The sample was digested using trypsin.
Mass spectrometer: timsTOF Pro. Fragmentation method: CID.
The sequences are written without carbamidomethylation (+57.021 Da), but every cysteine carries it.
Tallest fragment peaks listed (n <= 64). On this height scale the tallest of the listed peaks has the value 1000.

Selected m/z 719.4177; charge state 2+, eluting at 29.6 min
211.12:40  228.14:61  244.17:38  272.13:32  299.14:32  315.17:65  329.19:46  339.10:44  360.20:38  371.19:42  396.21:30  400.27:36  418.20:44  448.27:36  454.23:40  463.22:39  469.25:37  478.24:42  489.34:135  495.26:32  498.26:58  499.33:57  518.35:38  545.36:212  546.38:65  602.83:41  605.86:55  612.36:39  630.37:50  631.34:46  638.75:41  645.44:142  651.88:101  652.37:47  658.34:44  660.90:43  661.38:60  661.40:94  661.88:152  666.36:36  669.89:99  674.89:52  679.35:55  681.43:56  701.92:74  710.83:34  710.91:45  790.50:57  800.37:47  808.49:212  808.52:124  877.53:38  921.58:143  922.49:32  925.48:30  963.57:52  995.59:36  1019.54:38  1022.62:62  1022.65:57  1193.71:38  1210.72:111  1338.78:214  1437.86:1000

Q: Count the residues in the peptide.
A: The peptide is 13 residues long.

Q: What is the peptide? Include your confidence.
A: VQSTTIYVGKLTK - almost certain, 99%

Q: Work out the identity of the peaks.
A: b2 (228.14); b3 (315.17); internal QSTT (418.20); y4 (489.34); y11++ (605.86); y6 (645.44); y12-H2O++ (660.90); y12-NH3++ (661.38); y12++ (669.89); parent-NH3++ (710.91); y7-H2O (790.50); y7 (808.49); y8 (921.58); y9 (1022.62); y11-NH3 (1193.71); y11 (1210.72); y12 (1338.78)

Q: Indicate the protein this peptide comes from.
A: PME1 (AXX17_At4g13940, A0A178V019), residues 83 to 95 (shared; other genes: 3).

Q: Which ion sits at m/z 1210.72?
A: m/z: 1210.72 | Ion: y11 | Description: the last 11 residues (STTIYVGKLTK), charge 1+

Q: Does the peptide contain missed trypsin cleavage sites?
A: 1 missed: after K10.

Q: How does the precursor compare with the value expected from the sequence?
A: Compared with the calculated m/z (719.4192), the error amounts to -2.1 ppm.